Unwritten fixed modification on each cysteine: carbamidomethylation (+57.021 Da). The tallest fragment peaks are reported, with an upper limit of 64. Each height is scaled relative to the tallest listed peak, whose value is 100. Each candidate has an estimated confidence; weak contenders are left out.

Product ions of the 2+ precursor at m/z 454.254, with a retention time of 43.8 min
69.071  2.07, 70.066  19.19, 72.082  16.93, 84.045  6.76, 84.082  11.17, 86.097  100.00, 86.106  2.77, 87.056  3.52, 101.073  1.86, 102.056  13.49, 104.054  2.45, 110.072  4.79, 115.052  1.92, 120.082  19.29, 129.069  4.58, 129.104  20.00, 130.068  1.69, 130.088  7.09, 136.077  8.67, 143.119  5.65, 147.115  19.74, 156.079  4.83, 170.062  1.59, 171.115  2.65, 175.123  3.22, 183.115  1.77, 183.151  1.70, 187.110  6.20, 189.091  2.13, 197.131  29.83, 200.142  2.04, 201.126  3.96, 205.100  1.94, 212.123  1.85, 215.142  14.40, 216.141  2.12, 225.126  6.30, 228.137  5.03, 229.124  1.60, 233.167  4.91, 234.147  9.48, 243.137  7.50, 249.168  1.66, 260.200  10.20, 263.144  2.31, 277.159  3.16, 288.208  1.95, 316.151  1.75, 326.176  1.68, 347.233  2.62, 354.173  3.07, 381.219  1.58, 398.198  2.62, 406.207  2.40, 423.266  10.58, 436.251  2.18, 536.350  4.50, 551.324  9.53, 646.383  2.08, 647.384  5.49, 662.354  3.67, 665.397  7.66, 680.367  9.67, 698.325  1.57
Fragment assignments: y(1) at 147.115; y(2) at 234.147; y(3) at 347.233; y(5) at 551.324; y(6) at 680.367; b(2) at 115.052; b(3) at 228.137; y(1)-H2O at 129.104; y(1)-NH3 at 130.088; y(6)-H2O at 662.354; a(2) at 87.056; a(3) at 200.142; internal GL-CO at 143.119; internal GL at 171.115; internal LS-H2O at 183.115; internal LS at 201.126; internal GF at 205.100; internal LE-CO at 215.142; internal LE-H2O at 225.126; internal LE at 243.137; imm. E-H2O at 84.045; imm. K-NH3 at 84.082; imm. L/I at 86.097; imm. E at 102.056; imm. F at 120.082
Likeliest peptide: GGLEGFLSK
Confidence: confident
Mods: none
Elemental formula: C41H66N10O13
Cleavages seen: 6 of 8
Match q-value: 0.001
Species: Homo sapiens
Observed mass: 906.493 Da

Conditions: The sample was sourced from Homo sapiens. Recorded for this sample: strain: HK-2; material: cells; treatment: sodium oxalate. The peptides come from proteins digested with trypsin. Data were collected with HCD fragmentation on Q Exactive.